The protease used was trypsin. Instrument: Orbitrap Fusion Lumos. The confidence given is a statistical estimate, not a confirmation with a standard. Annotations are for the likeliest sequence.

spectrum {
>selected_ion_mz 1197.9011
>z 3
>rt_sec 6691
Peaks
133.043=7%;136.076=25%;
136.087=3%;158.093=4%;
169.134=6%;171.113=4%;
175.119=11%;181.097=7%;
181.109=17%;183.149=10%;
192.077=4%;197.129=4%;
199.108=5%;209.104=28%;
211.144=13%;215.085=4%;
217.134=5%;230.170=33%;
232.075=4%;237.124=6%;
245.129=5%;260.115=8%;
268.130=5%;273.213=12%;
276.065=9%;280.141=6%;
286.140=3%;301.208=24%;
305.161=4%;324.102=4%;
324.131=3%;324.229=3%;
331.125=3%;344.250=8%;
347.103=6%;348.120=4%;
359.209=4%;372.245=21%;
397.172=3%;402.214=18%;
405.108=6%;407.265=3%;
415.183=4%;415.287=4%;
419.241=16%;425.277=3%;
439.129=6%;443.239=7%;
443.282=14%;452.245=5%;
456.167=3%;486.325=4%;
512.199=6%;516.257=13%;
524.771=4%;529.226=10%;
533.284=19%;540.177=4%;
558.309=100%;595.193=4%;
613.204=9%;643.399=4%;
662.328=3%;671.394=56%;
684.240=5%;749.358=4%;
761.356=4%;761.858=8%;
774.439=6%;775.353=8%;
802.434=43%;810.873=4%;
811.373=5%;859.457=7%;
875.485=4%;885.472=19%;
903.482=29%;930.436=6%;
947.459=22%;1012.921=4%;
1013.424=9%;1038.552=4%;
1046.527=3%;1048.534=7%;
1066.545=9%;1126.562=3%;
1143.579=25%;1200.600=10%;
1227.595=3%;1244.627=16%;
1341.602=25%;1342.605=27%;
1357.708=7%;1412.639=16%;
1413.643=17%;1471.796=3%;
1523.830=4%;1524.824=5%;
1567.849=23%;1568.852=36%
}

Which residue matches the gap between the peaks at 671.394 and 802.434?
It works out to 131.040, which fits methionine (M) (residue mass 131.040).

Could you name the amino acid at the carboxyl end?
Arginine [R].

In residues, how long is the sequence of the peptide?
Its length is 30 residues.

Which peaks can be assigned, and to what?
175.119,y1
419.241,y3
533.284,y4
662.328,y5
749.358,y6
947.459,y8
1046.527,y9
1143.579,y10
1244.627,y11
1357.708,y12
1567.849,y14
301.208,b1
372.245,b2
443.282,b3
558.309,b4
671.394,b5
802.434,b6
903.482,b7
1066.545,b8
1341.602,b10
1412.639,b11
775.353,b12^2
810.873,b13^2
1012.921,b16^2
158.093,y1-NH3
305.161,y2-NH3
402.214,y3-NH3
516.257,y4-NH3
930.436,y8-NH3
1126.562,y10-NH3
1227.595,y11-NH3
885.472,b7-H2O
1048.534,b8-H2O
273.213,a1
344.250,a2
415.287,a3
643.399,a5
774.439,a6
875.485,a7
1038.552,a8
169.134,internal-PV-CO
171.113,internal-TP-CO
181.097,internal-TP-H2O
181.109,internal-AH-CO
183.149,internal-PL-CO
197.129,internal-PV
199.108,internal-TP
209.104,internal-AH
211.144,internal-PL
217.134,internal-PF-CO
232.075,internal-AC[Carbamidomethyl]
245.129,internal-PF
268.130,internal-PTS-H2O
276.065,internal-C[Carbamidomethyl]D
280.141,internal-AHA
286.140,internal-PTS
324.102,internal-YC[Carbamidomethyl]
324.131,internal-DAH
324.229,internal-PLI
331.125,internal-SEN
347.103,internal-C[Carbamidomethyl]DA
405.108,internal-C[Carbamidomethyl]ED
415.183,internal-PTSE
425.277,internal-PLIT
439.129,internal-YC[Carbamidomethyl]D
529.226,internal-PTSEN
540.177,internal-TYC[Carbamidomethyl]D
133.043,C(cam) immonium
136.076,Y immonium
230.170,intact tag
811.373,b13^2 isotope
1013.424,b16^2 isotope
1342.605,b10 isotope
1413.643,b11 isotope
1568.852,y14 isotope

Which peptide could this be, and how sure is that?
[TMT6plex]-AAADLMTYC[Carbamidomethyl]DAHAC[Carbamidomethyl]EDPLITPVPTSENPFR (confidence 99%)

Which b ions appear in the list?
b1, b2, b3, b4, b5, b6, b7, b8, b10, b11, b12, b13 and b16.

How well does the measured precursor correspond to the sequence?
Since the calculated m/z is 1197.8967, the error works out to +3.7 ppm.